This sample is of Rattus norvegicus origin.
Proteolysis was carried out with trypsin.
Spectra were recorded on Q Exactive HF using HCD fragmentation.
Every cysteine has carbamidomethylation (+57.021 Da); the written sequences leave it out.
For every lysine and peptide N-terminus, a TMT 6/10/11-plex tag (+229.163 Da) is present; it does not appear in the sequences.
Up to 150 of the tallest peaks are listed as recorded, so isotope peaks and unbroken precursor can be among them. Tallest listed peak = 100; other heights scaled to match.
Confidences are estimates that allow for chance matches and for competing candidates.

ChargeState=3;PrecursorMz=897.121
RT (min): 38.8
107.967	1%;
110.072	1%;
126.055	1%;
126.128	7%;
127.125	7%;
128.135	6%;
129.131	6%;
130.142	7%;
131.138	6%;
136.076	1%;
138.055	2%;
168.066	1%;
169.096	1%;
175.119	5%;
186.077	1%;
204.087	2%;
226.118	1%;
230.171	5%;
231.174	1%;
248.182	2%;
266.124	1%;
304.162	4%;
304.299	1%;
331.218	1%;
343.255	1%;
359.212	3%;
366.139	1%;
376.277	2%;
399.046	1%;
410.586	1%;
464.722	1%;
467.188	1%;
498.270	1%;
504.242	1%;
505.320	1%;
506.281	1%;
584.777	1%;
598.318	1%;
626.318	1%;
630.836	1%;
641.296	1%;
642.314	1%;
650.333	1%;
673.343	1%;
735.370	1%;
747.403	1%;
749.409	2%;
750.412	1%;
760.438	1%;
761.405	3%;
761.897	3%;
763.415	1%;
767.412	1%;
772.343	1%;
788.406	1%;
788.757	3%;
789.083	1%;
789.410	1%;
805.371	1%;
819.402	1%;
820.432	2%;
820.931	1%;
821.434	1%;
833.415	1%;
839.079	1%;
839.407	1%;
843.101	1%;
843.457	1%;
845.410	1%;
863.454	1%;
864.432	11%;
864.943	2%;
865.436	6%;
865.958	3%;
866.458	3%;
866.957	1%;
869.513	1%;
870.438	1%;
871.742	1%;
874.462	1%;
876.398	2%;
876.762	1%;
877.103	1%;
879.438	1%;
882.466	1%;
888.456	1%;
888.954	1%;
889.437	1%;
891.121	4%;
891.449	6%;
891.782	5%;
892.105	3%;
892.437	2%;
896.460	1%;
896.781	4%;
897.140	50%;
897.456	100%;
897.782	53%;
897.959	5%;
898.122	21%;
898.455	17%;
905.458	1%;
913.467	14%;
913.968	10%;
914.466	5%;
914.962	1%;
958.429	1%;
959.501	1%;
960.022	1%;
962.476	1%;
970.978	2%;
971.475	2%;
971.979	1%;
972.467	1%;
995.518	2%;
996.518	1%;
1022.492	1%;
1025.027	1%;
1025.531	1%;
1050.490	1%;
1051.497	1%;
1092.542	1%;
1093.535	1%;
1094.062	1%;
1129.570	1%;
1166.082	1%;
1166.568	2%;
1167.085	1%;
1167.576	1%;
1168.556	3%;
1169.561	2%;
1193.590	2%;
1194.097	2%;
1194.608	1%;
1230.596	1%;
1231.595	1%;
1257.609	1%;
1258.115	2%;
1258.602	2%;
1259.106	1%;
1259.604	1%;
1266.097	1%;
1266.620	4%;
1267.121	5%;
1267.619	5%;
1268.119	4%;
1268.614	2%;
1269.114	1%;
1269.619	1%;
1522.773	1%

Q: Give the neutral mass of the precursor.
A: In daltons, 2688.341, from (m/z − 1.00728) × 3.

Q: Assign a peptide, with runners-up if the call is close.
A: EFGSVN(deam)GENKPIWMHAEER (0.99)

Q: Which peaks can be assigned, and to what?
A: 110.072 (H immonium) | 126.128 (reporter ion) | 127.125 (reporter ion) | 128.135 (reporter ion) | 129.131 (reporter ion) | 130.142 (reporter ion) | 131.138 (reporter ion) | 175.119 (y1) | 230.171 (cleaved tag) | 231.174 (cleaved tag isotope) | 304.162 (y2) | 331.218 (a1) | 359.212 (b1) | 467.188 (int. HAEE) | 504.242 (y4) | 506.281 (b2) | 584.777 (y9^2+) | 641.296 (y5) | 650.333 (b4) | 749.409 (b5) | 750.412 (b5 isotope) | 761.405 (b10^2+) | 763.415 (y10^2+) | 772.343 (y6) | 820.432 (y11^2+) | 820.931 (y11^2+ isotope) | 821.434 (y11^2+ 2nd isotope) | 864.432 (b6) | 865.436 (b6 isotope) | 866.458 (b12^2+) | 866.957 (b12^2+ isotope) | 891.121 (p-H2O^3+) | 891.449 (p-H2O^3+ isotope) | 891.782 (p-H2O^3+ 2nd isotope) | 913.467 (y13^2+) | 913.968 (y13^2+ isotope) | 914.466 (y13^2+ 2nd isotope) | 914.962 (y13^2+ 3rd isotope) | 958.429 (y7) | 959.501 (b13^2+) | 962.476 (y14-NH3^2+) | 970.978 (y14^2+) | 971.475 (y14^2+ isotope) | 971.979 (y14^2+ 2nd isotope) | 1025.027 (b14^2+) | 1025.531 (b14^2+ isotope) | 1050.490 (b8) | 1051.497 (b8 isotope) | 1092.542 (y17^2+) | 1166.082 (y18^2+) | 1168.556 (y9) | 1169.561 (y9 isotope) | 1193.590 (b17^2+) | 1194.097 (b17^2+ isotope) | 1194.608 (b17^2+ 2nd isotope)

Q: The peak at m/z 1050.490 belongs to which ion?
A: m/z: 1050.490 | Ion: b8 | Description: the first 8 residues (EFGSVNGE), charge 1+

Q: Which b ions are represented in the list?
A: b1, b2, b4, b5, b6, b8, b10, b12, b13, b14 and b17.